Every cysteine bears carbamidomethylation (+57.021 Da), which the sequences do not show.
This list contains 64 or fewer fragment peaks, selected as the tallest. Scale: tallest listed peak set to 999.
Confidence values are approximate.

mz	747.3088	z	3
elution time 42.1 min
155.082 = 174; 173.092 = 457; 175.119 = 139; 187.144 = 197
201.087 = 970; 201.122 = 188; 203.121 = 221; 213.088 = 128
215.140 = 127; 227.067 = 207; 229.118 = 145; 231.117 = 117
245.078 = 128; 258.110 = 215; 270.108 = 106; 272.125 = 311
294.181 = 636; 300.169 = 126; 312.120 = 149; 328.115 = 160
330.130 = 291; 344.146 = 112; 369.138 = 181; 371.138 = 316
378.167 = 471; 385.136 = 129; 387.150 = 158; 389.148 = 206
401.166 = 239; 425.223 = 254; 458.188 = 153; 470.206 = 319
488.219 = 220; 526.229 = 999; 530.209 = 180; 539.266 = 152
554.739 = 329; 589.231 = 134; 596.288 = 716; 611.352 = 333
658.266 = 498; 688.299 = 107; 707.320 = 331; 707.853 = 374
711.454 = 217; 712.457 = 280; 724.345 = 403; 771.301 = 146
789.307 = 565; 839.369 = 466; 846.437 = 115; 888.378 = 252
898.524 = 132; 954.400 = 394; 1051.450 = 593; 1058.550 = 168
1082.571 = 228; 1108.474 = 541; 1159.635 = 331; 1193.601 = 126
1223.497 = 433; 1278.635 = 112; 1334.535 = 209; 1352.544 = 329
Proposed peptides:
* AEAEEQMVEDGPDDQGNMFK (confidence 0.99)
Molecular formula: C91H138N24O38S2; Monoisotopic mass: 2238.9045 Da; Error: +0.0 ppm; Bond coverage: 17 of 19; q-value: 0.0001; Organism: Psylliodes chrysocephalus; Residues the ladder does not order: A1-E2, F19-K20
Explained peaks: 155.08: internal GP; 173.09: a2; 201.09: b2; 201.12: internal VE-CO; 203.12: internal MV-CO; 213.09: internal PD; 227.07: internal ED-H2O; 229.12: internal VE; 231.12: internal MV; 245.08: internal ED; 258.11: internal EQ; 270.11: internal DGP; 272.13: b3; 294.18: y2; 312.12: internal EAE-H2O; 328.12: internal PDD; 330.13: internal EAE; 344.15: internal VED; 369.14: internal EEQ-H2O; 371.14: internal EQM-H2O; 385.14: internal DGPD; 387.15: internal EEQ; 389.15: internal EQM; 401.17: b4; 425.22: y3; 458.19: internal AEEQ; 488.22: internal EQMV; 526.23: y9(2+); 530.21: b5; 539.27: y4; 554.74: y10(2+); 596.29: y5; 658.27: b6; 707.32: y6-NH3; 724.35: y6; 771.30: b7-H2O; 789.31: b7; 839.37: y7; 888.38: b8; 954.40: y8; 1051.45: y9; 1108.47: y10; 1223.50: y11; 1334.54: y12-H2O; 1352.54: y12

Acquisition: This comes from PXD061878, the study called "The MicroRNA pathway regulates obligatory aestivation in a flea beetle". This sample is of Psylliodes chrysocephalus origin. Experimental condition: material: whole body, adult females (pool of 4). Protease used: trypsin. Note that the data were acquired on Q Exactive with HCD fragmentation.